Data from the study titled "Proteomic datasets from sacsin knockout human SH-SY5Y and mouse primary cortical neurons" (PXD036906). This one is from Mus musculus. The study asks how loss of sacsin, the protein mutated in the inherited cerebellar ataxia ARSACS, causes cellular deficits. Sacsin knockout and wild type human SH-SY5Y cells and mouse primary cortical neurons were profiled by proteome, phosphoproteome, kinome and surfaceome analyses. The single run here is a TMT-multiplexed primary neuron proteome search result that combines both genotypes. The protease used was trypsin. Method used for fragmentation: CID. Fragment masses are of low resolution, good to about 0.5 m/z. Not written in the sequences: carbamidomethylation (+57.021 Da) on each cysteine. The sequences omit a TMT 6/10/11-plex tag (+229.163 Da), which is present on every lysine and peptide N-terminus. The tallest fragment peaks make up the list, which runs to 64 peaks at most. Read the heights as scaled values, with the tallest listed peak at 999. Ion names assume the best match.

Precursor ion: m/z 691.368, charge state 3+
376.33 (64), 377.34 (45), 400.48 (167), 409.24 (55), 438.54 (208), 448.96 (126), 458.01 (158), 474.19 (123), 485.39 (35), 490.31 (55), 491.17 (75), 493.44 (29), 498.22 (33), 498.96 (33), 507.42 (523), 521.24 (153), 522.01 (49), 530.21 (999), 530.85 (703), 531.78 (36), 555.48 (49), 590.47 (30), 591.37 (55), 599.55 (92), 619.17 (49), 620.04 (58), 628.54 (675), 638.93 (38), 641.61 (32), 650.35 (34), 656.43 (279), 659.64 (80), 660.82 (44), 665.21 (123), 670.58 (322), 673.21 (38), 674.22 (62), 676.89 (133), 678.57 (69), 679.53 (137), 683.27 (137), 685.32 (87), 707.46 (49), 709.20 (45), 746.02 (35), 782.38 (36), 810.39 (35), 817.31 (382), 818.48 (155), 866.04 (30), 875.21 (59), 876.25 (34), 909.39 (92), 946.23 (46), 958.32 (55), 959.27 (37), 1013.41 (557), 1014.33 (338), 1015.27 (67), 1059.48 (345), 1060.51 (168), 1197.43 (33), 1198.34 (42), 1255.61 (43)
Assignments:
376.33	y1
491.17	y2
707.46	y4
438.54	y6(2+)
1059.48	y8
530.21	y8(2+)
1255.61	y10
628.54	y10(2+)
817.31	b6
1013.41	b8
507.42	b8(2+)
1197.43	b10
599.55	b10(2+)
683.27	b12(2+)
474.19	y2-NH3
521.24	y8-H2O(2+)
685.32	p-H2O(3+)
818.48	b6 isotope
1014.33	b8 isotope
1060.51	y8 isotope
Peptide call: DGVNTTPVPSPASEDK (almost certain, 99%)
Modified residues: only the fixed ones; Monoisotopic mass: 2071.0839 Da; Cleavages seen: 6 of 15; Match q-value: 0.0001; Taxon: Mus musculus; Precursor neutral mass: 2071.082 Da; Stretches of unproven order: D1-T6, P7-V8, P9-S10, P11-A12, S13-E14